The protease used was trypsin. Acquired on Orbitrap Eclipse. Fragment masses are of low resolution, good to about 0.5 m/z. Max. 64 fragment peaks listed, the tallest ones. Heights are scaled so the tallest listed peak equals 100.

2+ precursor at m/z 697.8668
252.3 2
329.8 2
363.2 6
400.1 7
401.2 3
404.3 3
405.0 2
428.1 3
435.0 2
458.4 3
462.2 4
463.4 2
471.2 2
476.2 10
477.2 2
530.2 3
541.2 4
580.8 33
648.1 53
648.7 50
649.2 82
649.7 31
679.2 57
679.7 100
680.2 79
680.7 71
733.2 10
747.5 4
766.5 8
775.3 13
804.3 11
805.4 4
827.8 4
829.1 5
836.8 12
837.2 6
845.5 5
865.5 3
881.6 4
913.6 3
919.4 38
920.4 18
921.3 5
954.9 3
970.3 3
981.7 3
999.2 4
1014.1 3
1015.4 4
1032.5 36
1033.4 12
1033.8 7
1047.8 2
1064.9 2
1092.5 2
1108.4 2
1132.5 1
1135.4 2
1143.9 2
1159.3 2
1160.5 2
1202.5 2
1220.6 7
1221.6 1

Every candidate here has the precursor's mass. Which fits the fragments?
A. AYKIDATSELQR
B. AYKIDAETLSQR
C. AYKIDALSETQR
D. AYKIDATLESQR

AYKIDALSETQR, choice C. b and y ions with a match: 10 for A, 10 for B, 12 for C and 10 for D.

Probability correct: 0.99
Annotated peaks:
b3: 363.2
y3: 404.3
b4-H2O: 458.4
b4: 476.2
b4 M+1: 477.2
y10++: 580.8
y6: 733.2
b7: 775.3
y7: 804.3
y7 M+1: 805.4
y8: 919.4
y8 M+1: 920.4
y9-NH3: 1015.4
y9: 1032.5
y9 M+1: 1033.4
b10: 1092.5
y10: 1160.5
b11-H2O: 1202.5
b11: 1220.6
b11 M+1: 1221.6